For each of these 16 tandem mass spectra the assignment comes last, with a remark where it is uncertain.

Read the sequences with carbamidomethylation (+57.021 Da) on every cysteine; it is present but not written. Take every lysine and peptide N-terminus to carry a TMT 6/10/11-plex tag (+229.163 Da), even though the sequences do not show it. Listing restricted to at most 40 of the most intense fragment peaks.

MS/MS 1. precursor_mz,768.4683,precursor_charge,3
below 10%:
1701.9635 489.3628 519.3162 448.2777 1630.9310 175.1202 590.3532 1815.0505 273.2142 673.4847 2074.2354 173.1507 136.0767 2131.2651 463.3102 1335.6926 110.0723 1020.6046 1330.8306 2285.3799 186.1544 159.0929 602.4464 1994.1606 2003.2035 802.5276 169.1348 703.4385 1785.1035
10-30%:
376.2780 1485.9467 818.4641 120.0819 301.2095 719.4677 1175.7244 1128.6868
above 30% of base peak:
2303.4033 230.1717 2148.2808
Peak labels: y1 +K = 376.2780, y2 +L = 489.3628, y3 +L = 602.4464, y4 +A = 673.4847, y5 +E = 802.5276, y8 +PTQ = 1128.6868, y9 +K = 1485.9467, y12 +ALD = 1785.1035, y14 +FA = 2003.2035, b1 +A = 301.2095, b2 +F = 448.2777, b3 +A = 519.3162, b4 +A = 590.3532, b5 +L = 703.4385, b6 +D = 818.4641, b7 +K = 1175.7244, b11 = 1630.9310, b12 +A = 1701.9635, b13 +L = 1815.0505, a1 = 273.2142, precursor = 2303.4033, imm(F) = 120.0819, cleaved tag = 230.1717
Interpretation: AFAALDKPTQEALLK (99%)
Calculated monoisotopic mass: 2302.3869 Da
Error: -1.7 ppm
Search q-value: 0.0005
Protein match: C4-dicarboxylate ABC transporter substrate-binding protein (H16_A1508, Q0KBI1)
Position in protein: 237-251

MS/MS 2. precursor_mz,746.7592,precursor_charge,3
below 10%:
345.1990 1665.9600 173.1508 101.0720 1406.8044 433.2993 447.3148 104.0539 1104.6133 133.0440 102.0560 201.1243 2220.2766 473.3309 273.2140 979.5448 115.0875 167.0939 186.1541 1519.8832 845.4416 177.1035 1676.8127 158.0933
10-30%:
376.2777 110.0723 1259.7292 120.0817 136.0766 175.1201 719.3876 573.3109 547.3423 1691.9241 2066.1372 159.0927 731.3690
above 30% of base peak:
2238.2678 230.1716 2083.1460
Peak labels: y1 +K = 376.2777, y2 +G = 433.2993, y3 +N = 547.3423, y5 +GD = 719.3876, y7 +FI = 979.5448, y11 = 1665.9600, b1 +D = 345.1990, b3 +LD = 573.3109, b7 = 1259.7292, b8 +F = 1406.8044, b9 +I = 1519.8832, b11 +GD = 1691.9241, precursor = 2238.2678, imm(F) = 120.0817, cleaved tag = 230.1716
Interpretation: DLDTLKDFIGDNGK (99%)
Calculated monoisotopic mass: 2237.2512 Da
Error: +2.0 ppm
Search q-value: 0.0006
Protein match: Small ribosomal subunit protein bS18 (rpsR, Q0K9E7)
Position in protein: 41-54

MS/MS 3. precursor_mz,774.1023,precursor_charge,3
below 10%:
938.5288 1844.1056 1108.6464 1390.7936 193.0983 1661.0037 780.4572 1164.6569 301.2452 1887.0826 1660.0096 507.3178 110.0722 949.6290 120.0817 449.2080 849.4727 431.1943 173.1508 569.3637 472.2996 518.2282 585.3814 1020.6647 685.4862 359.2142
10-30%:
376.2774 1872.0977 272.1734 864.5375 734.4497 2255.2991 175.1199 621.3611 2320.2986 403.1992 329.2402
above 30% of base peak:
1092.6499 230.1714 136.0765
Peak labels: y4 = 449.2080, b3 +KYN = 864.5375, b5 +LD = 1092.6499, b8 +PNK = 1661.0037, b10 +PN = 1872.0977, y4-18 = 431.1943, y9-64 = 1164.6569, a10 = 1844.1056, precursor = 2320.2986, PNK internal = 569.3637, PNKPN internal = 780.4572, imm(Y) = 136.0765, cleaved tag = 230.1714
Interpretation: KYNLDPNKPNPM[+15.9949]SV (90%)
Calculated monoisotopic mass: 2319.2865 Da
Error: -0.6 ppm
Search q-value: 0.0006
Protein match: Pyruvate dehydrogenase E1 component (pdhA, Q59097)
Position in protein: 882-895

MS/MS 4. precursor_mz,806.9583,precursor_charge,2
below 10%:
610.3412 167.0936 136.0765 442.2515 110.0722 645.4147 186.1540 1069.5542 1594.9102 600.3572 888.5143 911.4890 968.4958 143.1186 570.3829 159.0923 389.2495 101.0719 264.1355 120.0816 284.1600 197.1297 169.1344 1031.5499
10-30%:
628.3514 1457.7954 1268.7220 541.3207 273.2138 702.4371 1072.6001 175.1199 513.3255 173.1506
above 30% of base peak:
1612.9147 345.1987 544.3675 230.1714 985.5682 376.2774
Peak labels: y1 +K = 376.2774, y3 +PA = 544.3675, y4 +T = 645.4147, y5 +G = 702.4371, y6 +W = 888.5143, y7 +P = 985.5682, y8 +S = 1072.6001, y10 +PV = 1268.7220, b1 +D = 345.1987, b2 +P = 442.2515, b3 +V = 541.3207, b4 +S = 628.3514, b6 +PW = 911.4890, b8 +GT = 1069.5542, b4-18 = 610.3412, a3 = 513.3255, a4 = 600.3572, precursor = 1612.9147, PV-28 internal = 169.1344, PV internal = 197.1297, PVS internal = 284.1600, imm(W) = 159.0923, cleaved tag = 230.1714
Interpretation: DPVSPWGTPAK (99%)
Calculated monoisotopic mass: 1611.9026 Da
Error: -0.4 ppm
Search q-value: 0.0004
Protein match: Large ribosomal subunit protein uL2 (rplB, Q0K622)
Position in protein: 245-255

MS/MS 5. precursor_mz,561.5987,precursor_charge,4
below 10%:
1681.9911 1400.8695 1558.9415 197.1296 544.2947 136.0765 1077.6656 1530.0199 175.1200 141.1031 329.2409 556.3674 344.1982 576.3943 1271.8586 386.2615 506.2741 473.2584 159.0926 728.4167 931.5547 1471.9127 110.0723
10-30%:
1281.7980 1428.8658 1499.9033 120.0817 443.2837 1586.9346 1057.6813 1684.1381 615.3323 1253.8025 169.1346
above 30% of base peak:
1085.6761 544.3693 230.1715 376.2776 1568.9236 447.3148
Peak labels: y1 +K = 376.2776, y2 +A = 447.3148, y3 +P = 544.3693, b2 +EN = 473.2584, b3 +A = 544.2947, b4 +A = 615.3323, b5 +L = 728.4167, b6 +K = 1085.6761, b8 +PV = 1281.7980, b9 +F = 1428.8658, b10 +A = 1499.9033, b11 +S = 1586.9346, b11-18 = 1568.9236, a6 = 1057.6813, a8 = 1253.8025, a9 = 1400.8695, a10 = 1471.9127, a11 = 1558.9415, PV-28 internal = 169.1346, PV internal = 197.1296, PVF internal = 344.1982, imm(F) = 120.0817, cleaved tag = 230.1715
Interpretation: ENAALKPVFASLPAK (99%)
Calculated monoisotopic mass: 2242.3658 Da
Error: -0.0 ppm
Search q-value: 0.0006
Protein match: carbonic anhydrase (caa, Q0JYI9)
Position in protein: 154-168

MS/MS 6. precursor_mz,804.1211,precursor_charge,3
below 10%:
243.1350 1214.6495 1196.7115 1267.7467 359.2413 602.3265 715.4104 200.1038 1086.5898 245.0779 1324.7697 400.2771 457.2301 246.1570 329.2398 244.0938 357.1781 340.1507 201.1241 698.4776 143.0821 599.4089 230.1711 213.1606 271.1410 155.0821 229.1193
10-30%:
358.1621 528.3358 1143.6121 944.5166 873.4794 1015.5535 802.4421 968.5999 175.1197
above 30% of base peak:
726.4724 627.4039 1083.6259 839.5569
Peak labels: y1 +R = 175.1197, y2 +A = 246.1570, y3 +L = 359.2413, y5 +NE = 602.3265, y6 +I = 715.4104, y7 +S = 802.4421, y8 +A = 873.4794, y9 +A = 944.5166, y10 +A = 1015.5535, y11 +A = 1086.5898, y12 +G = 1143.6121, y13 +A = 1214.6495, b1 +V = 329.2398, b2 +A = 400.2771, b3 +Q = 528.3358, b4 +V = 627.4039, b5 +V = 726.4724, b6 +L = 839.5569, b7 +E = 968.5999, b8 +D = 1083.6259, b9 +L = 1196.7115, b10 +A = 1267.7467, b11 +G = 1324.7697, a4 = 599.4089, a5 = 698.4776, AA internal = 143.0821, AQ internal = 200.1038, SI internal = 201.1241, VL internal = 213.1606, DL internal = 229.1193, LE internal = 243.1350, NE internal = 244.0938, ED internal = 245.0779, AGAA internal = 271.1410, LED-18 internal = 340.1507, INE internal = 357.1781, LED internal = 358.1621, VLED internal = 457.2301, cleaved tag = 230.1711
Interpretation: VAQVVLEDLAGAAAASINELAR (99%)
Calculated monoisotopic mass: 2409.3430 Da
Error: -0.6 ppm
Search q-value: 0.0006
Protein match: Transcriptional regulator (H16_B1210, Q0K1X4)
Position in protein: 25-46

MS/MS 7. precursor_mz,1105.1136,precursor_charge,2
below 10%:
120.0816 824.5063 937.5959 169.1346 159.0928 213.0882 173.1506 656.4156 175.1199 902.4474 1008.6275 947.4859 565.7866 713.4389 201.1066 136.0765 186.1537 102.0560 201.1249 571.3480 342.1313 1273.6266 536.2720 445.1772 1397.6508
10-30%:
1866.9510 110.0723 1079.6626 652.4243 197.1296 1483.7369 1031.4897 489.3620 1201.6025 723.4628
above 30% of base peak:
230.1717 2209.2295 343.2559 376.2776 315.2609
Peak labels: y1 +K = 376.2776, y2 +I = 489.3620, y3 +Y = 652.4243, y4 +A = 723.4628, y5 +T = 824.5063, y6 +L = 937.5959, y7 +A = 1008.6275, y8 +A = 1079.6626, y15 = 1866.9510, b1 +L = 343.2559, b3 +PM = 571.3480, b6 +SED = 902.4474, b7 +E = 1031.4897, b9 +VA = 1201.6025, a1 = 315.2609, precursor = 2209.2295, PMSE internal = 445.1772, imm(E) = 102.0560, imm(Y) = 136.0765, cleaved tag = 230.1717
Interpretation: LPMSEDEVAALTAYIK (99%)
Calculated monoisotopic mass: 2208.2118 Da
Error: +0.4 ppm
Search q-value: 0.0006
Protein match: cytochrome-c oxidase (coxM, Q0JZI0)
Position in protein: 366-381

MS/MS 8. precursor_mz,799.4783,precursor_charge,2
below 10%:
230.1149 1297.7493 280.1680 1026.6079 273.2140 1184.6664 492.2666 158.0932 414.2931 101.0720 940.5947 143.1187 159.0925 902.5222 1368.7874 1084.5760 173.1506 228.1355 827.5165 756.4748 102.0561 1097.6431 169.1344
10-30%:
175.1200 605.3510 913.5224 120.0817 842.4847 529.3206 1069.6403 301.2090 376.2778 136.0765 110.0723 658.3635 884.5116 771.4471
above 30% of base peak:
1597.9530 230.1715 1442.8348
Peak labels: y1 +R = 175.1200, y7 = 756.4748, y8 +A = 827.5165, y9 +L = 940.5947, y10 +E = 1069.6403, y11 +D = 1184.6664, y12 +L = 1297.7493, b1 +A = 301.2090, b2 +L = 414.2931, b3 +D = 529.3206, b4 +E = 658.3635, b5 +L = 771.4471, b6 +A = 842.4847, b7 +A = 913.5224, b8 +L = 1026.6079, b9 +A = 1097.6431, y1-17 = 158.0932, a1 = 273.2140, precursor = 1597.9530, imm(Q) = 101.0720, imm(E) = 102.0561, cleaved tag = 230.1715
Interpretation: ALDELAALAVQVR (99%)
Calculated monoisotopic mass: 1596.9402 Da
Error: +1.2 ppm
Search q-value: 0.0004
Protein match: ATP phosphoribosyltransferase regulatory subunit (hisZ, Q0K971)
Position in protein: 240-252

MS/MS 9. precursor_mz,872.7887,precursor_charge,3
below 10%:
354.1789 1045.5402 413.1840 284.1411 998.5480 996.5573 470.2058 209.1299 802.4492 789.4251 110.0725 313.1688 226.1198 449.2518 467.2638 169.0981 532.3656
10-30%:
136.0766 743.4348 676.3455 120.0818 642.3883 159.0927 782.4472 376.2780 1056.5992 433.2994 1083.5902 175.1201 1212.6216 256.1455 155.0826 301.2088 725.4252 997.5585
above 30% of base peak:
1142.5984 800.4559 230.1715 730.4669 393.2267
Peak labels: y1 +R = 175.1201, y3 +FA = 393.2267, y6 +PAD = 676.3455, y7 +L = 789.4251, y10 +GAQ = 1045.5402, y11 +P = 1142.5984, b1 +A = 301.2088, b4 +PML = 642.3883, b5 +T = 743.4348, b6 +G = 800.4559, b8 +PW = 1083.5902, b9 +E = 1212.6216, b5-18 = 725.4252, b6-18 = 782.4472, GP internal = 155.0826, PA internal = 169.0981, PGA internal = 226.1198, PW-28 internal = 256.1455, PW internal = 284.1411, PGAQ internal = 354.1789, PWE internal = 413.1840, PGAQL internal = 467.2638, GPWE internal = 470.2058, imm(F) = 120.0818, imm(Y) = 136.0766, imm(W) = 159.0927, cleaved tag = 230.1715
Interpretation: APMLTGPWEYVPGAQLPADFAR (99%)
Calculated monoisotopic mass: 2615.3409 Da
Error: +1.3 ppm
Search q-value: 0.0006
Protein match: Carbohydrate-binding family V/XII (H16_A3358, Q0K6E4)
Position in protein: 325-346

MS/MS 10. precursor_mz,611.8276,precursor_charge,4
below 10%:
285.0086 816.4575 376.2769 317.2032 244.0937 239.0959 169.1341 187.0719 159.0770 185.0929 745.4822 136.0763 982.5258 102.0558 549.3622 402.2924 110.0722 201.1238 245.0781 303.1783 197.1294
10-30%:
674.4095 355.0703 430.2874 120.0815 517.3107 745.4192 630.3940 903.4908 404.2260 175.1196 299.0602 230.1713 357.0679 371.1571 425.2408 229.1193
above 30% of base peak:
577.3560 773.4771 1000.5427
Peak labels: y1 +R = 175.1196, y2 +Q = 303.1783, y3 +T = 404.2260, y4 +L = 517.3107, y5 +L = 630.3940, y6 +D = 745.4192, y7 +A = 816.4575, y8 +S = 903.4908, y9 +P = 1000.5427, b1 +S = 317.2032, b2 +L = 430.2874, b3 +F = 577.3560, b4 +P = 674.4095, b5 +V = 773.4771, y9-18 = 982.5258, a2 = 402.2924, a3 = 549.3622, a5 = 745.4822, SA internal = 159.0770, PV-28 internal = 169.1341, PS internal = 185.0929, DA internal = 187.0719, PV internal = 197.1294, ID-28 internal = 201.1238, ID internal = 229.1193, AGD internal = 244.0937, DE internal = 245.0781, PSAD internal = 371.1571, PVID internal = 425.2408, imm(E) = 102.0558, imm(F) = 120.0815, cleaved tag = 230.1713
Interpretation: SLFPVIDAAGDEPSADLLTQR (60%); else SIFPVIDAAGDEPSADLLTQR (40%)

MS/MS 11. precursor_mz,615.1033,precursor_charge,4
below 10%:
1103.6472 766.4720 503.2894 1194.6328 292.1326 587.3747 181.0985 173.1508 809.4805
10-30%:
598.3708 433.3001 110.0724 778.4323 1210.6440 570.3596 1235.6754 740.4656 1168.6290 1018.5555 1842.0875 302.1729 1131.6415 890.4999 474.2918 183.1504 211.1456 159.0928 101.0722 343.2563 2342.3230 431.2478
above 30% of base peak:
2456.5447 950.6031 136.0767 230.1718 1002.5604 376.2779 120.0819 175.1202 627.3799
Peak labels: y1 +K = 376.2779, y2 +G = 433.3001, y3 +H = 570.3596, y4 +G = 627.3799, y5 +L = 740.4656, y7 +PL = 950.6031, b2 +SN = 431.2478, b5 +ALY = 778.4323, a3 = 474.2918, LP-28 internal = 183.1504, LP internal = 211.1456, YQ internal = 292.1326, imm(Q) = 101.0722, imm(H) = 110.0724, imm(Y) = 136.0767, cleaved tag = 230.1718
Interpretation: SNALYQSSINSLPLLGHGK (90%)
Calculated monoisotopic mass: 2456.3793 Da
Error: +1.9 ppm
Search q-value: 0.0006
Protein match: Phosphoribosylaminoimidazole-succinocarboxamide synthase (purC, Q0KE53)
Position in protein: 2-20

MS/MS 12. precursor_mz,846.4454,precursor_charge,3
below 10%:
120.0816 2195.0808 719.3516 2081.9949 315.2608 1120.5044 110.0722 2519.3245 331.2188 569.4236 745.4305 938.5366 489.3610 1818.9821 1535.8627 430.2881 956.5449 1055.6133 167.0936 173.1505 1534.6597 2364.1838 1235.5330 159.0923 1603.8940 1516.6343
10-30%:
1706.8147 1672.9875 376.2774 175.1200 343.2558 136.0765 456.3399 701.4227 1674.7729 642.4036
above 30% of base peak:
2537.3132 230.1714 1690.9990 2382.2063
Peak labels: y1 +R = 175.1200, y7 = 719.3516, y11 = 1120.5044, y12 +D = 1235.5330, y16 = 1706.8147, y19 +IFD = 2081.9949, y20 +I = 2195.0808, b1 +L = 343.2558, b2 +I = 456.3399, b3 +I = 569.4236, b12 = 1603.8940, b14 +QS = 1818.9821, a1 = 315.2608, precursor = 2537.3132, imm(F) = 120.0816, cleaved tag = 230.1714
Interpretation: LIIFDTTLRDGEQSPGASMTR (90%)
Calculated monoisotopic mass: 2536.3158 Da
Error: -0.6 ppm
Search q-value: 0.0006
Protein match: 2-isopropylmalate synthase (leuA, Q0KCT8)
Position in protein: 5-25

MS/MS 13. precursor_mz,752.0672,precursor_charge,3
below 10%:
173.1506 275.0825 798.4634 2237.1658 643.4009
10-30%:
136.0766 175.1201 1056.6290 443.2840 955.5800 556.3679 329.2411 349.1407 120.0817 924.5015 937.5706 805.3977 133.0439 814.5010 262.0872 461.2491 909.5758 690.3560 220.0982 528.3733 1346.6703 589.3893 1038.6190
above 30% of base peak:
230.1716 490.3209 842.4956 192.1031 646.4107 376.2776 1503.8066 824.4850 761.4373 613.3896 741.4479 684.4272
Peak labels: y1 +K = 376.2776, y2 +N = 490.3209, y3 +V = 589.3893, y4 +G = 646.4107, y5 +D = 761.4373, y6 +Y = 924.5015, b1 +V = 329.2411, b2 +N = 443.2840, b3 +I = 556.3679, b4 +G = 613.3896, b5 +A = 684.4272, b6 +G = 741.4479, b7 +T = 842.4956, b8 +I = 955.5800, b9 +T = 1056.6290, b7-18 = 824.4850, b8-18 = 937.5706, b9-18 = 1038.6190, a3 = 528.3733, a7 = 814.5010, TC internal = 262.0872, CN internal = 275.0825, imm(C(cam)) = 133.0439, imm(Y) = 136.0766, cleaved tag = 230.1716
Interpretation: VNIGAGTITCNYDGVNK (99%)
Calculated monoisotopic mass: 2253.1829 Da
Error: -1.4 ppm
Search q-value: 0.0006
Protein match: Bifunctional protein GlmU (glmU, Q0KF07)
Position in protein: 372-388

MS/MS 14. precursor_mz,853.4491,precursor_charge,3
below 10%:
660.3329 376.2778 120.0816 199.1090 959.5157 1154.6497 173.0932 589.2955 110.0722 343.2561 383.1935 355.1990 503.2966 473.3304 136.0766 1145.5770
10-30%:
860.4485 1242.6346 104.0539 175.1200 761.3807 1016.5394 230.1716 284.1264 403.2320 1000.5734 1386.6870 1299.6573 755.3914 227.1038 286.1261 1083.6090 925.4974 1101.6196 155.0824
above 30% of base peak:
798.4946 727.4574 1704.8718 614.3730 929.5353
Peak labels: y1 +R = 175.1200, y3 +VE = 403.2320, y5 +AD = 589.2955, y6 +A = 660.3329, y7 +T = 761.3807, y8 +V = 860.4485, y9 +V = 959.5157, y10 +G = 1016.5394, y11 +E = 1145.5770, y12 +P = 1242.6346, y13 +G = 1299.6573, y14 +S = 1386.6870, b1 +L = 343.2561, b4 +GVD = 614.3730, b5 +L = 727.4574, b6 +A = 798.4946, b7 +M = 929.5353, b8 +A = 1000.5734, b9 +T = 1101.6196, b9-18 = 1083.6090, b10-18 = 1154.6497, GP internal = 155.0824, AT internal = 173.0932, PE-28 internal = 199.1090, PE internal = 227.1038, GPE internal = 284.1264, PEGV internal = 383.1935, imm(M) = 104.0539, cleaved tag = 230.1716
Interpretation: LGVDLAMATASGPEGVVTAADVER (99%)
Calculated monoisotopic mass: 2557.3261 Da
Error: -0.2 ppm
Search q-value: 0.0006
Protein match: Dihydrolipoamide acetyltransferase component of pyruvate dehydrogenase complex (bkdB, Q0JZ07)
Position in protein: 130-153

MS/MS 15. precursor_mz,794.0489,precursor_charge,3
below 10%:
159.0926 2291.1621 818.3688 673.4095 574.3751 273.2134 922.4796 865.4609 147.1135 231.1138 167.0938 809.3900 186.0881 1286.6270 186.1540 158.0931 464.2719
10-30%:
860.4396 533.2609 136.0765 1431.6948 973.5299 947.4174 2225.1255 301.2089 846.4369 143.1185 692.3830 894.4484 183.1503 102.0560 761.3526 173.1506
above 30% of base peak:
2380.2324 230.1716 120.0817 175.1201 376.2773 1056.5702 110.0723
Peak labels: y1 +R = 175.1201, y8 = 846.4369, y10 +PL = 1056.5702, b3 +DGM = 533.2609, b5 +PM = 761.3526, b6 +G = 818.3688, b7 +E = 947.4174, y1-17 = 158.0931, imm(E) = 102.0560, imm(F) = 120.0817, cleaved tag = 230.1716
Interpretation: DGMPMGEFTEPLSEEAALAR (90%)
Calculated monoisotopic mass: 2379.1289 Da
Error: -1.7 ppm
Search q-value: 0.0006
Protein match: Glycine dehydrogenase (decarboxylating) (gcvP, Q0K5P3)
Position in protein: 66-85

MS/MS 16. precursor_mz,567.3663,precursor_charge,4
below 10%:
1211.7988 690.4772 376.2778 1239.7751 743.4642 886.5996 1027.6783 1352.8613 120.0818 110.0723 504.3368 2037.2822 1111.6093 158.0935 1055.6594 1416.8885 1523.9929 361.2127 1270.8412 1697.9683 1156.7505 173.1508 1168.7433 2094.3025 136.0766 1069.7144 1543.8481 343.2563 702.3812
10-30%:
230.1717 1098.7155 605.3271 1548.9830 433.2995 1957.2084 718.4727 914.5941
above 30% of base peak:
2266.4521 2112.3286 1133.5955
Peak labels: y1 +K = 376.2778, y2 +G = 433.2995, y5 +PNV = 743.4642, y8 +VGR = 1055.6594, y9 +L = 1168.7433, y10 +A = 1239.7751, y11 +I = 1352.8613, y13 +PV = 1548.9830, b1 +M = 361.2127, b2 +K = 718.4727, b4 +PV = 914.5941, b5 +I = 1027.6783, b6 +A = 1098.7155, b7 +L = 1211.7988, b10 +VGR = 1523.9929, a2 = 690.4772, a4 = 886.5996, precursor = 2266.4521, cleaved tag = 230.1717
Interpretation: MKPVIALVGRPNVGK (99%)
Calculated monoisotopic mass: 2265.4327 Da
Error: +1.5 ppm
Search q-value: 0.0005
Protein match: GTPase Der (der, Q0K966)
Position in protein: 10-24

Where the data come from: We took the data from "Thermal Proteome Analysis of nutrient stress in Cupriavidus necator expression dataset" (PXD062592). The sample was sourced from Cupriavidus necator H16. Digestion of the proteins employed trypsin. Recorded on Q Exactive. Where isotope peaks gave a fragment's charge, it was converted to its singly charged m/z.